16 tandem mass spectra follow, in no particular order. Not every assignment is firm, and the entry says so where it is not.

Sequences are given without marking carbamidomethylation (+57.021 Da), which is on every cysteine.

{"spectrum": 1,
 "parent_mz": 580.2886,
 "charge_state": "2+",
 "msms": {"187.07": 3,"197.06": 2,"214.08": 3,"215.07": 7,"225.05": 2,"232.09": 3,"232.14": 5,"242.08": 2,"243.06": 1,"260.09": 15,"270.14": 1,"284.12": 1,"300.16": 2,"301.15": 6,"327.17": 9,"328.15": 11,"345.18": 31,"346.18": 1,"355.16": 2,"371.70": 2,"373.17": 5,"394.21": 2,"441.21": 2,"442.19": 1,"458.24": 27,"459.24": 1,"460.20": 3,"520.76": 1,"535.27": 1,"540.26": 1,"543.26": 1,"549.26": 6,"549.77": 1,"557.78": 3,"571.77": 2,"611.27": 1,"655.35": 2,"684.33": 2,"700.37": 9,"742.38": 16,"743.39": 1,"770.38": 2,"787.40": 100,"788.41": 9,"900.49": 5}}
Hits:
  YIDIN(deam)S(ph)IIK | 0.65
  Y(ph)IDIN(deam)SIIK | 0.25
The site of the modification is ambiguous.
Precursor neutral mass: 1158.563 Da
Peak assignments for the leading candidate: {"y2": 260.09, "y5^2+": 328.15, "b6-H3PO4^2+": 345.18, "y3": 373.17, "y5": 655.35, "b6-NH3": 770.38, "b6": 787.40, "b6 isotope": 788.41, "b7": 900.49}

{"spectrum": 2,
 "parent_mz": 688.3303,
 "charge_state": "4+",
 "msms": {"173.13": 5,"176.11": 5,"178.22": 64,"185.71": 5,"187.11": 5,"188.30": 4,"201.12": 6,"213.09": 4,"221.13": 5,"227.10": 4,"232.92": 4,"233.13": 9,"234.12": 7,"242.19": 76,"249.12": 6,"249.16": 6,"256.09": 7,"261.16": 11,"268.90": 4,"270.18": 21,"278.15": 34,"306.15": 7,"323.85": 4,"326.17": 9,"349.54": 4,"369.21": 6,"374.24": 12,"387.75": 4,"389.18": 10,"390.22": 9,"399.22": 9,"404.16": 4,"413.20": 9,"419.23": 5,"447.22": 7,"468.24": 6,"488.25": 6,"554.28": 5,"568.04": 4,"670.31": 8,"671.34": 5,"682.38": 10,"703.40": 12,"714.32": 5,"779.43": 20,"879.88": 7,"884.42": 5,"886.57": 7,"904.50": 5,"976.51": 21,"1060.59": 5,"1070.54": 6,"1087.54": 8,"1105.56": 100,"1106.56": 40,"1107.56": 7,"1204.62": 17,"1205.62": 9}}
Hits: none found
Precursor neutral mass: 2749.292 Da

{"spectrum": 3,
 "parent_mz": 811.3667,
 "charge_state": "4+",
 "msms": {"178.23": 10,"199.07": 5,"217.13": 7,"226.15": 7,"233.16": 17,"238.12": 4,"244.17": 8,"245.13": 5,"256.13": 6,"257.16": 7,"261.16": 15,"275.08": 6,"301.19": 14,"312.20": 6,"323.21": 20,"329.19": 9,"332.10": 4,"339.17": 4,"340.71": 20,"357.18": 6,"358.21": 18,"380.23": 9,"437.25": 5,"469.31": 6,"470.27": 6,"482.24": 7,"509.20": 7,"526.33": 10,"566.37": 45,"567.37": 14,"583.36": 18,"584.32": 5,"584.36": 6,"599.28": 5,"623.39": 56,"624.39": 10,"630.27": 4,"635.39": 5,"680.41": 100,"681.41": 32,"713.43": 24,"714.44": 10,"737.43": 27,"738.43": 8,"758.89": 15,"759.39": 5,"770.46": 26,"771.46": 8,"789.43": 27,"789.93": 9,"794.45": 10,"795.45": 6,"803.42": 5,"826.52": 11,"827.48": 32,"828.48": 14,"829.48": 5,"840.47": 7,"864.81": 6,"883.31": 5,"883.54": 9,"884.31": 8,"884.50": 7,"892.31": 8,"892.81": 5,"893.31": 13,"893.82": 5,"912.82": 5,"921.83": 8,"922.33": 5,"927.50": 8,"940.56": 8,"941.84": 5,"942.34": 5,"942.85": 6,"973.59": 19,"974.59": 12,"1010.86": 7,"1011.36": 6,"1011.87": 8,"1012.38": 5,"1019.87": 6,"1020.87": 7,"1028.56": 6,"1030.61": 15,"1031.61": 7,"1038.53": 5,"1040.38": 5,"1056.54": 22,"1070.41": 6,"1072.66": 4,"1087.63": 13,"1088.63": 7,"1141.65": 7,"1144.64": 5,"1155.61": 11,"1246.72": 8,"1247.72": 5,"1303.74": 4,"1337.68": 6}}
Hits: no confident match
Precursor neutral mass: 3241.438 Da

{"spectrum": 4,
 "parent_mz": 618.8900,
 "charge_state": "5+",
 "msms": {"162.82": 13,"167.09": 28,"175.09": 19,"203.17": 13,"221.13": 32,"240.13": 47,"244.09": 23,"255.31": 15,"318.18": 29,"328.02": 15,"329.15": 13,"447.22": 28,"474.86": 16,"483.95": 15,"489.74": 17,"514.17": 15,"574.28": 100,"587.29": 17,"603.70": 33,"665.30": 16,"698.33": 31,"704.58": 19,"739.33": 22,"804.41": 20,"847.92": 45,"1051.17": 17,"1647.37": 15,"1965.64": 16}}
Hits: none found
Precursor neutral mass: 3089.414 Da

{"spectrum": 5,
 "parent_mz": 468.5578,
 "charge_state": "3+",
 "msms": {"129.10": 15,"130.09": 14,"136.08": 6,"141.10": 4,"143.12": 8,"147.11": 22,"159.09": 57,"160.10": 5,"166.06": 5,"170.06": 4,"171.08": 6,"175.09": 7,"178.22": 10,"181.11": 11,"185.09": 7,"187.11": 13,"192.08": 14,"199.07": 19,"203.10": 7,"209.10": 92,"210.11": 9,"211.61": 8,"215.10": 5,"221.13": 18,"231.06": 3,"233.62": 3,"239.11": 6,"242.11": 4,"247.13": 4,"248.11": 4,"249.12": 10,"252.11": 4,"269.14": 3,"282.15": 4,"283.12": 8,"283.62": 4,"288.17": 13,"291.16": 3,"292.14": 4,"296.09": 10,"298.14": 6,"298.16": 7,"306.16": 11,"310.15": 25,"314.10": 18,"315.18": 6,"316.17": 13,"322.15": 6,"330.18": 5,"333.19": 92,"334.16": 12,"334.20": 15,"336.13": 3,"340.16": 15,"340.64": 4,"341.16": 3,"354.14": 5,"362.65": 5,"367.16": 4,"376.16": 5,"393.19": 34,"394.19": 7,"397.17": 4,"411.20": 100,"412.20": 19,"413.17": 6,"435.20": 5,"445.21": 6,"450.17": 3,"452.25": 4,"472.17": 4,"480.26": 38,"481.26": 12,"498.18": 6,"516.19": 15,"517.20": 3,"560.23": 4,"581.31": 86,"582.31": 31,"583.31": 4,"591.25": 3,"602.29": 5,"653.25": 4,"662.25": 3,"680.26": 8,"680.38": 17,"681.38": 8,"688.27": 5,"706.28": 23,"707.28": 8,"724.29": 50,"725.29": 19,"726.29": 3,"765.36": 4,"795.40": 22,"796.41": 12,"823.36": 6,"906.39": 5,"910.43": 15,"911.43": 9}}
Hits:
  LLSPSSIN(deam)S(ph)NYK | 0.98
Chemical formula: C58H95N14O24P
Theoretical neutral mass: 1402.6381 Da
Precursor neutral mass: 1402.652 Da
Peak assignments: {"y1-H2O": 129.10, "Y immonium": 136.08, "y1": 147.11, "a2": 199.07, "b2-H2O": 209.10, "y4-H3PO4^2+": 247.13, "y2-H2O": 292.14, "y4^2+ or b3-H2O": 296.09, "y2": 310.15, "b3": 314.10, "b4-H2O": 393.19, "b4-H2O isotope": 394.19, "b4": 411.20, "b4 isotope": 412.20, "b5-H2O": 480.26, "b5-H2O isotope": 481.26, "b5": 498.18, "y4": 591.25, "b7-H2O": 680.38, "b7-H2O isotope": 681.38, "y5": 706.28, "y5 isotope": 707.28, "b8-H2O": 795.40, "b8-H2O isotope": 796.41, "y7": 906.39}

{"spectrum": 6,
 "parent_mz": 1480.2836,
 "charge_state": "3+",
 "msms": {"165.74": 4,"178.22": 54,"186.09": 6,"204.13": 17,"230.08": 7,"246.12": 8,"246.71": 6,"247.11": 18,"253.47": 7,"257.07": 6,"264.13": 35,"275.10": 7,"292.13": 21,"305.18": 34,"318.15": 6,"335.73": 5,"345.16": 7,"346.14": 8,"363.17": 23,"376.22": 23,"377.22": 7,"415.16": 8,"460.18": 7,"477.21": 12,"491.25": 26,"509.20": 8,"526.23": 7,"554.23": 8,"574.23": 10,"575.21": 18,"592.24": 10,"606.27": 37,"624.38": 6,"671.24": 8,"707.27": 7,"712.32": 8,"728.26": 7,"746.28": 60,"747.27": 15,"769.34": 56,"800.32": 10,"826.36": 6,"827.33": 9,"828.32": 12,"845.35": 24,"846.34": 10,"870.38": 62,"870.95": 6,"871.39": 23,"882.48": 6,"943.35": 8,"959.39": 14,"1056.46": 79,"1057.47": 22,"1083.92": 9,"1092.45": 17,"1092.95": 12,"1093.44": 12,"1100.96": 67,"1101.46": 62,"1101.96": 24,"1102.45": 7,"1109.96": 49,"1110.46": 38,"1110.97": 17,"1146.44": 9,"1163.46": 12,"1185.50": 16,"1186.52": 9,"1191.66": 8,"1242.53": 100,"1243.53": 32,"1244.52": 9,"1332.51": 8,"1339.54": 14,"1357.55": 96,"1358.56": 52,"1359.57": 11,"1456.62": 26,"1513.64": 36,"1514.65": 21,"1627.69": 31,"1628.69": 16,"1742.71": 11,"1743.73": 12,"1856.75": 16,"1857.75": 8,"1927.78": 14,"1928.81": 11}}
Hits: no confident match
Precursor neutral mass: 4437.829 Da

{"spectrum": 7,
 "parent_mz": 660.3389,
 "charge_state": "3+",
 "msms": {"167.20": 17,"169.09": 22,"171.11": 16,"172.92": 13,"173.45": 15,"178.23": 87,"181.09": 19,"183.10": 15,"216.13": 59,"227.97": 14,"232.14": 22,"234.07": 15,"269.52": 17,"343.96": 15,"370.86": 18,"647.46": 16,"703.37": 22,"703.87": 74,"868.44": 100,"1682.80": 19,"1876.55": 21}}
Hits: unassigned
Precursor neutral mass: 1977.995 Da

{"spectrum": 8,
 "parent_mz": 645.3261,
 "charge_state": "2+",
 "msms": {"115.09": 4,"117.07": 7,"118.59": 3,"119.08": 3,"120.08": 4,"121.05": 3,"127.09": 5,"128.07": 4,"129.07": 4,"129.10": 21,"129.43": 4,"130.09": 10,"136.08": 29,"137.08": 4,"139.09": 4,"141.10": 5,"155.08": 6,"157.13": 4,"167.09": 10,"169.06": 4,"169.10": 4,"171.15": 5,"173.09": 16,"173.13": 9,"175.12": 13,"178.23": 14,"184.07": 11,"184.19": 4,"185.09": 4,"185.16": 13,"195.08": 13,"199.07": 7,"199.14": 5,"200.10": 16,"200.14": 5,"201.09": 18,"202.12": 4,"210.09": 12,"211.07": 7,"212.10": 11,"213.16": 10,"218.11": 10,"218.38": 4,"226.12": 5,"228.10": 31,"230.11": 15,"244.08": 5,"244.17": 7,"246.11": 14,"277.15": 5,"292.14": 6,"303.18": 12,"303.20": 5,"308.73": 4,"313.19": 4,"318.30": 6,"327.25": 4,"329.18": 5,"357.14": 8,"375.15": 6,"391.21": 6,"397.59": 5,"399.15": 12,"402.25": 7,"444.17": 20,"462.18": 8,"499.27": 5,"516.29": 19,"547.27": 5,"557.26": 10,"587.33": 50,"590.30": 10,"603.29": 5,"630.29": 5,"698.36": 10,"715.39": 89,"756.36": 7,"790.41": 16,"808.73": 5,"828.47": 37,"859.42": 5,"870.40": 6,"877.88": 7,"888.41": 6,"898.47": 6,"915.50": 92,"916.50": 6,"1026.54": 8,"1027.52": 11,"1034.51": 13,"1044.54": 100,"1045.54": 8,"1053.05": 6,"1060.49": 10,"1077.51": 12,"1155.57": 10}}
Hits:
  T(ph)LYEKLSN(deam)IK | 0.60
  T(ph)LYEKLSNIK isolated at M+1 | 0.05
A deamidated peptide is hard to tell from a heavier isotope of the unmodified one.
Precursor neutral mass: 1288.638 Da
Peak assignments for the leading candidate: {"y1-H2O": 129.10, "Y immonium": 136.08, "b2-H2O": 277.15, "y3-H2O": 357.14, "y3": 375.15, "y4": 462.18, "b4": 587.33, "b5-NH3": 698.36, "b5": 715.39, "b6": 828.47, "b7-NH3": 898.47, "b7": 915.50, "b7 isotope": 916.50}

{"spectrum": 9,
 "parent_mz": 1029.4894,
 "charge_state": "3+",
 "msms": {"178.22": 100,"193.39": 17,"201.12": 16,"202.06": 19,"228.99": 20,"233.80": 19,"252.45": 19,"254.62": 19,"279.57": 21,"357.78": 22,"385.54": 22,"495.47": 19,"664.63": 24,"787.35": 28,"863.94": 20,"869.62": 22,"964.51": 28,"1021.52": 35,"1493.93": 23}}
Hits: unidentified
Precursor neutral mass: 3085.446 Da

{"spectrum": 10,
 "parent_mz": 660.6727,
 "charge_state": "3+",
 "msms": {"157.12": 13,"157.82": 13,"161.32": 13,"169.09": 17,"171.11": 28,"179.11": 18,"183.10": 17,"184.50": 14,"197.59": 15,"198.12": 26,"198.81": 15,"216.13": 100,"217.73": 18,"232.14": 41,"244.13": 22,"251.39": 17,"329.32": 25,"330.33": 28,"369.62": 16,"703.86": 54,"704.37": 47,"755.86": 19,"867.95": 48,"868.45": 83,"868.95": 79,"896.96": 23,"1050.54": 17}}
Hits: no reliable match
Precursor neutral mass: 1978.996 Da

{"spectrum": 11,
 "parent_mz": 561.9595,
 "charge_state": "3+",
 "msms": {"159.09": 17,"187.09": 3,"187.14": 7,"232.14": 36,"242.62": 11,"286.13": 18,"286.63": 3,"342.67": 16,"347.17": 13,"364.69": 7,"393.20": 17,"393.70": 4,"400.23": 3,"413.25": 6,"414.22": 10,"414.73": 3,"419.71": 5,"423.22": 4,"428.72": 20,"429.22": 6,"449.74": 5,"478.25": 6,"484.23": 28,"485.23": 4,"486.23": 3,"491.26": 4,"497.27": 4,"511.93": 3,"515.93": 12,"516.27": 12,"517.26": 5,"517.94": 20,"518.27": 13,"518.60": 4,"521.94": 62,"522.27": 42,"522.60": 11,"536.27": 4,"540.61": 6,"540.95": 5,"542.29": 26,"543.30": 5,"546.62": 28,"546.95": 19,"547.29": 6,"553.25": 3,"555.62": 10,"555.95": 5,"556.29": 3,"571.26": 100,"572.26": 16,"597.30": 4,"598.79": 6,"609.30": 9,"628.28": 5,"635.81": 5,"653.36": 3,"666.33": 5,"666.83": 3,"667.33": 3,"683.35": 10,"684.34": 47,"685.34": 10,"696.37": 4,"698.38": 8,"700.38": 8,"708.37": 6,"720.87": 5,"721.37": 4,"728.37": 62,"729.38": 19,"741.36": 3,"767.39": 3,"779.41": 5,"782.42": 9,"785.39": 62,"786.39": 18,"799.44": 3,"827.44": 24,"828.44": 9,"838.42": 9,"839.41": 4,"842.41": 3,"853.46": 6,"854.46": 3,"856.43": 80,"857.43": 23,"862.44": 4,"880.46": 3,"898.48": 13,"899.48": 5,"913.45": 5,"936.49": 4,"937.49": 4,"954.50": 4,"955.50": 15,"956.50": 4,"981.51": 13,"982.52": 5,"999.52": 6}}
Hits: no peptide assigned
Precursor neutral mass: 1682.857 Da

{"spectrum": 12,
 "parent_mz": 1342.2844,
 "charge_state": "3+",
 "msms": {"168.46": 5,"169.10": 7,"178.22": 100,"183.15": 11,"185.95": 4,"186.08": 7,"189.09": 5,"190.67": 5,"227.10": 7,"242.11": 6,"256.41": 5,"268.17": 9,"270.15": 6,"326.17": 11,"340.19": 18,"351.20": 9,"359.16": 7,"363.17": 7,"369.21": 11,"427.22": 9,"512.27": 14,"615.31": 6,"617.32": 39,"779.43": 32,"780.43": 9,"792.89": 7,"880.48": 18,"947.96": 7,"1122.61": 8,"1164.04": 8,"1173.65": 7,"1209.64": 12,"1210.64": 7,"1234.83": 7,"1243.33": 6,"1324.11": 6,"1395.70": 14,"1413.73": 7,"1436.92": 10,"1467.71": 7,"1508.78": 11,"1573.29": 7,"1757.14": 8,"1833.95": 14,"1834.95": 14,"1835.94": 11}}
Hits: not identified
Precursor neutral mass: 4023.831 Da

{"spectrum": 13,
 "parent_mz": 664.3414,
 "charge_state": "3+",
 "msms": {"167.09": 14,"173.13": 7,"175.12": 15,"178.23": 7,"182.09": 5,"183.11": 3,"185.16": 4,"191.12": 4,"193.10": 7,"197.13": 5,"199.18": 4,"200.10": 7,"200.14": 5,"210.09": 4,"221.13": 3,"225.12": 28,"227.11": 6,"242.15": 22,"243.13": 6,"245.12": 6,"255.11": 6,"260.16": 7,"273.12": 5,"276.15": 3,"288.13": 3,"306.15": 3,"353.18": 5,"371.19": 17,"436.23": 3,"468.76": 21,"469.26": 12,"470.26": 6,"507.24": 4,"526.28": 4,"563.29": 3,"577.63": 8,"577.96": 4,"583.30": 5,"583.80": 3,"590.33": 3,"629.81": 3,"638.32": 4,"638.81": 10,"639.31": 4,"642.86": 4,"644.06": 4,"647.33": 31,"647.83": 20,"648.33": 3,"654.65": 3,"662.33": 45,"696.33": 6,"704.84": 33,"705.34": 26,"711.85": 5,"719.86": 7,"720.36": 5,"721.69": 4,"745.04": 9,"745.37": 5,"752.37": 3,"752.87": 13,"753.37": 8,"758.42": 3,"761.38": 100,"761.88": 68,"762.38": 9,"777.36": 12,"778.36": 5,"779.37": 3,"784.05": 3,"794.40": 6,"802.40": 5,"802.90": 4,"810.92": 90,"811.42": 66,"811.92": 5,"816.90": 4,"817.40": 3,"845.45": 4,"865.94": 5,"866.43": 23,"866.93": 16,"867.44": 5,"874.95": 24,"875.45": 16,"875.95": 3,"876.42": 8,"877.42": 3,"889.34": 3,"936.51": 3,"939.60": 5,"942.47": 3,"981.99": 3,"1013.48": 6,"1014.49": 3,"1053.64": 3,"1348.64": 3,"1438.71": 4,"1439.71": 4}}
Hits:
  KIEDPNLWIY(ph)EHIIK | 0.90
Chemical formula: C91H140N21O27P
Theoretical neutral mass: 1989.9965 Da
Precursor neutral mass: 1990.002 Da
Peak assignments: {"b2-NH3": 225.12, "b2": 242.15, "y2": 260.16, "b3-H2O": 353.18, "b3": 371.19, "b4-NH3": 469.26, "b5": 583.30, "y9-H2O^2+": 638.81, "y9^2+": 647.83, "y10^2+": 704.84, "y11^2+": 753.37, "y12^2+": 810.92, "b13^2+ or y13-H2O^2+": 866.43, "y13^2+": 875.45}

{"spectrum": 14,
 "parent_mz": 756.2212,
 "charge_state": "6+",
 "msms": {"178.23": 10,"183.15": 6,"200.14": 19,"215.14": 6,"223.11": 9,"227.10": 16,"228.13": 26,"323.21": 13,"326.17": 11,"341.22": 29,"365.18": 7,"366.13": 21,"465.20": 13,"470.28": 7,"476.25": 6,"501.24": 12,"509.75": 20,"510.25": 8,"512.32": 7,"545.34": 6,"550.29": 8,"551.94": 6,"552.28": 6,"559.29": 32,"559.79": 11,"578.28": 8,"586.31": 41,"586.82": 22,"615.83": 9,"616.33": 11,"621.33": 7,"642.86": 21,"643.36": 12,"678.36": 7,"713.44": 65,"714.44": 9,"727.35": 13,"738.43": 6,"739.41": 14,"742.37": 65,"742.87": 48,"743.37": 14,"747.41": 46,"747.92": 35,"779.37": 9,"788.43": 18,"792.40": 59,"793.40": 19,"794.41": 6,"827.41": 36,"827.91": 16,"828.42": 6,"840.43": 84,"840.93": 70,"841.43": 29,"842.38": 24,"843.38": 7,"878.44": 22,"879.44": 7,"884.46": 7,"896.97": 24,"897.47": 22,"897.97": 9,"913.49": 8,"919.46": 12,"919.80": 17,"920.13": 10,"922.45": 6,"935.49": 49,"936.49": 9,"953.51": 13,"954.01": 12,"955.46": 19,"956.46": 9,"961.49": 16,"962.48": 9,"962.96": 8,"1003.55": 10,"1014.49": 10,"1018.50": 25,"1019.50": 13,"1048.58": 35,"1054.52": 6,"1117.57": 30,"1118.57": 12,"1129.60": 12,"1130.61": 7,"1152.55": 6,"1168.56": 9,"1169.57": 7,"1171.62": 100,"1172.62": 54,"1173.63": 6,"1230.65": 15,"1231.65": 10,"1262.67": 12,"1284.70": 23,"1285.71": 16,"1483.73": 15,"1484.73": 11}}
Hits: unassigned
Precursor neutral mass: 4531.284 Da

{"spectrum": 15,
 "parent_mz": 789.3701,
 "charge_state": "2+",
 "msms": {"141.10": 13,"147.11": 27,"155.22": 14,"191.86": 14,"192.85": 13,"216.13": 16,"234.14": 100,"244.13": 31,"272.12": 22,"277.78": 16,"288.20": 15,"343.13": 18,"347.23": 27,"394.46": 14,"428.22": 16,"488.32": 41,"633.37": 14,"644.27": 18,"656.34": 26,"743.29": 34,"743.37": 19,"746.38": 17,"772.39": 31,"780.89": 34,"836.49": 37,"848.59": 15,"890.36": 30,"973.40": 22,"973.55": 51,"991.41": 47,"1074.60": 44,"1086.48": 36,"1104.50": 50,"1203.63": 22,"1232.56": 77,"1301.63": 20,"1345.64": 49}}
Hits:
  NEMVISNIYS(ph)ISK | 0.60
  NEMVISNIY(ph)SISK | 0.35
The site of the modification is ambiguous.
Precursor neutral mass: 1576.726 Da
Peak assignments for the leading candidate: {"y1": 147.11, "a2 or y2-H2O": 216.13, "y2": 234.14, "b2": 244.13, "y3": 347.23, "b6-H2O": 656.34, "y8-H2O": 973.40, "y8": 991.41, "y9": 1104.50, "y10": 1203.63}

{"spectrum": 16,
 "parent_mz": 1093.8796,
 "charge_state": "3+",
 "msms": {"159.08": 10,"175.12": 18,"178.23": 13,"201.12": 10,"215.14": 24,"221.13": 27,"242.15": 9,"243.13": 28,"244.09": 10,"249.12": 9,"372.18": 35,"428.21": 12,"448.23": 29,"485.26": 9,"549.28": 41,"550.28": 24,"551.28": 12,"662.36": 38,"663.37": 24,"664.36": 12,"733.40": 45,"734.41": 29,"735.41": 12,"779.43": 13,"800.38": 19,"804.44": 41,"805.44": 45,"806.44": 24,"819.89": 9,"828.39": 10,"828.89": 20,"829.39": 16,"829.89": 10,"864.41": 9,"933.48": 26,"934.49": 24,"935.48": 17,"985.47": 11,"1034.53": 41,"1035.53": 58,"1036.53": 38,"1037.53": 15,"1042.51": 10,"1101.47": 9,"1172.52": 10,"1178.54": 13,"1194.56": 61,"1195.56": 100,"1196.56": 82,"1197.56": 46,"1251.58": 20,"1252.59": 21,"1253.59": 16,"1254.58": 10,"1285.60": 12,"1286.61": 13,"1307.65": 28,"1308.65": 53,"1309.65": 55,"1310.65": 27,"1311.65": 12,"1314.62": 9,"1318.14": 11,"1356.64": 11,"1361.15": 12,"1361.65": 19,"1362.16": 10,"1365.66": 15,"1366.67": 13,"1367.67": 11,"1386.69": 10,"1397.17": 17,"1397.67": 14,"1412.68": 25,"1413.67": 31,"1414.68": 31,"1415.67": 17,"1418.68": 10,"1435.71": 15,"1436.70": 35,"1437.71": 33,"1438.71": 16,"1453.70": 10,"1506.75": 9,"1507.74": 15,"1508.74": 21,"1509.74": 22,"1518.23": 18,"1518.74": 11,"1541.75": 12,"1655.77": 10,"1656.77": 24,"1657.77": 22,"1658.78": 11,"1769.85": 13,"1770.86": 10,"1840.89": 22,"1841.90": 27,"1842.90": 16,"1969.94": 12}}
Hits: unidentified
Precursor neutral mass: 3278.617 Da

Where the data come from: Source organism: Plasmodium berghei anka. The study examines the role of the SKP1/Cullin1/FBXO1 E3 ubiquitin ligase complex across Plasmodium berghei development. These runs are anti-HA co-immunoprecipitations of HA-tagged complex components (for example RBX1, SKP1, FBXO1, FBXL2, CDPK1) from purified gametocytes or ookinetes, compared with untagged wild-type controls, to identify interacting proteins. Formaldehyde-fixed parasites lysed in RIPA, anti-HA magnetic bead immunoprecipitation, on-bead urea reduction/alkylation and trypsin digestion, C18 desalting; nanoLC-ESI-MS/MS DDA on Q Exactive Plus or Orbitrap Fusion Lumos, 90 min C18 gradient. The fragment scans are low resolution (about ±0.5 m/z).